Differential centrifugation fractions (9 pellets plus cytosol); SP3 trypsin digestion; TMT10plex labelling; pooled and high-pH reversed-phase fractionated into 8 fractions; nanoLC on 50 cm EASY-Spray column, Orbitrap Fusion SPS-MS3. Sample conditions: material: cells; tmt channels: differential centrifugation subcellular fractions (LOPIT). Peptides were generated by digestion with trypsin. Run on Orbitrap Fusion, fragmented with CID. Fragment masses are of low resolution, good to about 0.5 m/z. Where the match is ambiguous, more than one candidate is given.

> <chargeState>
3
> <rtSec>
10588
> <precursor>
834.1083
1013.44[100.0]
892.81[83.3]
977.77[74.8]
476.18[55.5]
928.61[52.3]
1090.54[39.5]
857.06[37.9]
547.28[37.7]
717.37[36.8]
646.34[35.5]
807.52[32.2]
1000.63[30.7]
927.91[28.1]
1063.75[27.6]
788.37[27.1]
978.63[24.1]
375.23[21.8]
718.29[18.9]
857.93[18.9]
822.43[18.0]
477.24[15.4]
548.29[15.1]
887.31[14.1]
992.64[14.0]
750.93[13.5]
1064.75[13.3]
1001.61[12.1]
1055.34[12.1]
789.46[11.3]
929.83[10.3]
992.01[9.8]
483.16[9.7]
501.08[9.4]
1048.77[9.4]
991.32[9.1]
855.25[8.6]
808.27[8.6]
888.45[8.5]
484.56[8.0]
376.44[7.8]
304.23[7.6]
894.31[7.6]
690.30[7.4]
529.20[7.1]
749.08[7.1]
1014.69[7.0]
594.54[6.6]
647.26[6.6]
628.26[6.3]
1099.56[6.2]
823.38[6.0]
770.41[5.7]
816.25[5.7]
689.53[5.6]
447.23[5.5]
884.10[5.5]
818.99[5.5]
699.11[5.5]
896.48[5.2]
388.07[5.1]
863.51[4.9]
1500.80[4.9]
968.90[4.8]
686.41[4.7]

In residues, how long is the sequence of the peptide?
24 amino acid residues.

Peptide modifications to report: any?
No, none.

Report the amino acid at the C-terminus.
The residue is arginine (R).

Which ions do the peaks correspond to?
304.23 is y2, 375.23 is y3, 476.18 is y4, 547.28 is y5, 646.34 is y6, 717.37 is y7, 788.37 is y8, 388.07 is b4, 896.48 is b9, 1500.80 is b14, 750.93 is b14^2+, 807.52 is b15^2+, 857.06 is b16^2+, 892.81 is b17^2+, 927.91 is b18^2+, 977.77 is b19^2+, 1013.44 is b20^2+, 1063.75 is b21^2+, 529.20 is y5-H2O, 628.26 is y6-H2O, 770.41 is y8-H2O, 483.16 is b5-H2O, 501.08 is b5 or y10^2+, 992.01 is y19-NH3^2+ or y19-H2O^2+, 1000.63 is y10 or y19^2+, 477.24 is y4 M+1, 548.29 is y5 M+1, 647.26 is y6 M+1, 718.29 is y7 M+1, 789.46 is y8 M+1

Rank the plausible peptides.
NDGTLPANIYAQLELVAAVATAER
Confidence in the match: 0.99
Runners-up: none close